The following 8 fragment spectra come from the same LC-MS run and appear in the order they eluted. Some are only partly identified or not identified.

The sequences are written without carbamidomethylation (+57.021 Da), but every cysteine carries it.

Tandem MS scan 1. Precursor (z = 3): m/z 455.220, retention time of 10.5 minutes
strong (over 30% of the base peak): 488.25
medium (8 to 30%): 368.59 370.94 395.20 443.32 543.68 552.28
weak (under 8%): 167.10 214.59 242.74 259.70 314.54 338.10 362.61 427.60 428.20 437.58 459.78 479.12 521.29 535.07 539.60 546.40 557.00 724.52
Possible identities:
1) EMQGENESLKAK, 99%
Annotation: y6^2 = 338.10, y7^2 = 395.20, y8^2 = 459.78, y9^2 = 488.25, y10^2 = 552.28, y10^3 = 368.59, y10-18^2 or y10-17^2 = 543.68

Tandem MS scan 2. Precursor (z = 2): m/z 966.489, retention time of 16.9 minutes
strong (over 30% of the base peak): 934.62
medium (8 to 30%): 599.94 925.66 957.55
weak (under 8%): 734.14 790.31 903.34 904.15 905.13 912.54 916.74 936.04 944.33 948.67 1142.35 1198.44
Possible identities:
1) TVM[Oxidation]ITGDHRDTASAIATR, 60%
Annotation: y8 = 790.31, y11 = 1198.44, y11^2 = 599.94, b7 = 734.14, b10 = 1142.35, prec-18^2 = 957.55

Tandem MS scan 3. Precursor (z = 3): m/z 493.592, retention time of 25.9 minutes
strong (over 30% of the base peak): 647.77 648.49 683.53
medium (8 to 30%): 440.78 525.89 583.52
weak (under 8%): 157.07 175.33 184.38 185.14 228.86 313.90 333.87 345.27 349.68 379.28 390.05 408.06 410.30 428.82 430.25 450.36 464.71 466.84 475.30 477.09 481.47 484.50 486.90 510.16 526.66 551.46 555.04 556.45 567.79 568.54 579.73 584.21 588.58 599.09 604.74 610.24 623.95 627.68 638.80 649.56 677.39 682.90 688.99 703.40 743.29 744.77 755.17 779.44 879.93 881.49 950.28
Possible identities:
1) LAEDGLTRYDLGR, 99%
Annotation: y3 = 345.27, y7^2 = 440.78, y9^2 = 525.89, y10^2 = 583.52, y11^2 = 647.77, y12^2 = 683.53, b2 = 185.14, b8^2 = 428.82, b9^2 = 510.16, y11-18^2 = 638.80

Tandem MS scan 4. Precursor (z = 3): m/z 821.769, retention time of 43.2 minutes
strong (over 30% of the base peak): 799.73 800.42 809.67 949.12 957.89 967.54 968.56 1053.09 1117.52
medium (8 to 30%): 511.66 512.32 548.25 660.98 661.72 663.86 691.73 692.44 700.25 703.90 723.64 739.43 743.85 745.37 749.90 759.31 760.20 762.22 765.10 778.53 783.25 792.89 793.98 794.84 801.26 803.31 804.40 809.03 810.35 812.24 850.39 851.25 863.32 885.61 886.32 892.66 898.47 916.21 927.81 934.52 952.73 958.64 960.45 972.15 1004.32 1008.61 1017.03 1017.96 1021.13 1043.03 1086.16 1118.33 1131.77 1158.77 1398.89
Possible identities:
1) ALYQTYEGLKNTFATTLSTNVK, 90%
Annotation: y5 = 548.25, y8 = 863.32, y9 = 934.52, b12^2 = 691.73, y7-17 = 745.37

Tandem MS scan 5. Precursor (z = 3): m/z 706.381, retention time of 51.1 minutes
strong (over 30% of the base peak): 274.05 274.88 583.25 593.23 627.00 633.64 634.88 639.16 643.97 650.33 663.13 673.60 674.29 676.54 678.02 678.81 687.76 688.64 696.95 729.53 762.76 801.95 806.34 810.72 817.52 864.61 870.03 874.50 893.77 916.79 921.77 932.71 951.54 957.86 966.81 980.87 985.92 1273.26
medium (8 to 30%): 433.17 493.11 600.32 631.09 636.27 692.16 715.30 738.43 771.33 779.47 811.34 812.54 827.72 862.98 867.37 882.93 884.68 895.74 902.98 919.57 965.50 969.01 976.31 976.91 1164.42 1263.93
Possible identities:
1) AIQALFAQLNTELESNVQK, 90%
Annotation: y7 = 817.52, y14^2 = 810.72, y15^2 = 867.37, y16^2 = 902.98, y17^2 = 966.81, b7 = 715.30, b18^2 = 985.92, b18-18^2 = 976.91

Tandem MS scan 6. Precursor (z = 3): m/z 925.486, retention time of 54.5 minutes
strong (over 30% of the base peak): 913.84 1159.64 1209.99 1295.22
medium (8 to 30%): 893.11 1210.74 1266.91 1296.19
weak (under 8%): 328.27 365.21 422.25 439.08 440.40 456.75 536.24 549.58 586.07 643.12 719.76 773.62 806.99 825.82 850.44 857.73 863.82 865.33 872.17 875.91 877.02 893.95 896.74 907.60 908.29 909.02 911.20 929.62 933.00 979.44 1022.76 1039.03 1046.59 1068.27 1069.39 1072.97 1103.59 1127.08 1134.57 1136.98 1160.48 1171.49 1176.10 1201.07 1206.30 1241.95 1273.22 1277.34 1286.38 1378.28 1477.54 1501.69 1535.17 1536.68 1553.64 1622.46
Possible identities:
1) GQGLTPEDIYFDELKGVEYVFVKK, 90%
Annotation: y19^2 = 1159.64, y19^3 = 773.62, y20^2 = 1209.99, y21^2 = 1266.91, y22^2 = 1295.22, y22-18^2 = 1286.38, a4 = 328.27

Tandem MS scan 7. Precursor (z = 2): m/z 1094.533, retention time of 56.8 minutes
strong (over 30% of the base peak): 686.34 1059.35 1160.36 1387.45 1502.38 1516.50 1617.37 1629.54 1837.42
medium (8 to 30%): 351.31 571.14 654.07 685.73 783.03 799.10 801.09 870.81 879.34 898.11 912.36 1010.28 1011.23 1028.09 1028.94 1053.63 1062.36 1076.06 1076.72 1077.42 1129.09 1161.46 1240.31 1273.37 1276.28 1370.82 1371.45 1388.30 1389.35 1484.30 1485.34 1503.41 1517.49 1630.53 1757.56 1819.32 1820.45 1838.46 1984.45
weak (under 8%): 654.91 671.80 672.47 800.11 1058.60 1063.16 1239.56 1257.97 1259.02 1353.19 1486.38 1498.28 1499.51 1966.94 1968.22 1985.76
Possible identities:
1) ESDVQIENLTM[Oxidation]LLDGYFGK, 99%
Annotation: y5 = 571.14, y6 = 686.34, y7 = 799.10, y8 = 912.36, y9 = 1059.35, y10 = 1160.36, y11 = 1273.37, y12 = 1387.45, y13 = 1516.50, y14 = 1629.54, y15 = 1757.56, y15^2 = 879.34, b7 = 801.09, b9 = 1028.09, b10 = 1129.09, b11 = 1276.28, b12 = 1389.35, b13 = 1502.38, b14 = 1617.37, b16 = 1837.42, b17 = 1984.45, y13-18 = 1498.28, y13-17 = 1499.51, b6-18 = 654.07, b7-18 = 783.03, b8-17 = 898.11, b9-18 = 1010.28, b12-18 = 1371.45, y7 isotope = 800.11, b9 isotope = 1028.94, y10 isotope = 1161.46, y12 isotope = 1388.30, b13 isotope = 1503.41, y13 isotope = 1517.49, y14 isotope = 1630.53, b16 isotope = 1838.46

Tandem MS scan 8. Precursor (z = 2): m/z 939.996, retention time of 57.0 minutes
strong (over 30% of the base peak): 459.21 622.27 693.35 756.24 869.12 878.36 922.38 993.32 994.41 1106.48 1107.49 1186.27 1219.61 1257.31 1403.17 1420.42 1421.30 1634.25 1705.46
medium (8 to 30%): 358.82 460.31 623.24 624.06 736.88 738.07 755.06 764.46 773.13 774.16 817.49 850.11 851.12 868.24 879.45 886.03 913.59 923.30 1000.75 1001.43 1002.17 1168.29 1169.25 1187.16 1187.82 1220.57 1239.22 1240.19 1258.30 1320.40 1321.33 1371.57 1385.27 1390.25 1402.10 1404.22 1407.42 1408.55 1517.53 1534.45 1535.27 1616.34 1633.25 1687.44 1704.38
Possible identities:
1) MNLLSTLLDNAAYNVAR, 99%
Annotation: y4 = 459.21, y5 = 622.27, y6 = 693.35, y7 = 764.46, y8 = 878.36, y9 = 993.32, y10 = 1106.48, y11 = 1219.61, y12 = 1320.40, y13 = 1407.42, y15^2 = 817.49, b7 = 773.13, b9 = 1001.43, b13 = 1420.42, b7-17 = 756.24, b14-17 = 1517.53, y4 isotope = 460.31, y5 isotope = 623.24, b7 isotope = 774.16, y8 isotope = 879.45, y9 isotope = 994.41, y10 isotope = 1107.49, y11 isotope = 1220.57, y13 isotope = 1408.55, b13 isotope = 1421.30

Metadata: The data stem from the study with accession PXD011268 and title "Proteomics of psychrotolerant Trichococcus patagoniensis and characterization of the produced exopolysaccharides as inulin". The material is from Trichococcus patagoniensis. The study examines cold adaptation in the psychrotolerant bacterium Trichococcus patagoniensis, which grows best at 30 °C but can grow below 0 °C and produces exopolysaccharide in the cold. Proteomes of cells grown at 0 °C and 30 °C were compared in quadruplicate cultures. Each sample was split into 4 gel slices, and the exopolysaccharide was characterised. Sample conditions: strain: DSM 18806T; material: cells; treatment: growth at 30 °C; extract: French press lysate, in-gel tryptic digest; fraction: gel slice a. Protease: trypsin. Spectra were recorded on LTQ Orbitrap using CID fragmentation. Fragment masses are of low resolution, good to about 0.5 m/z.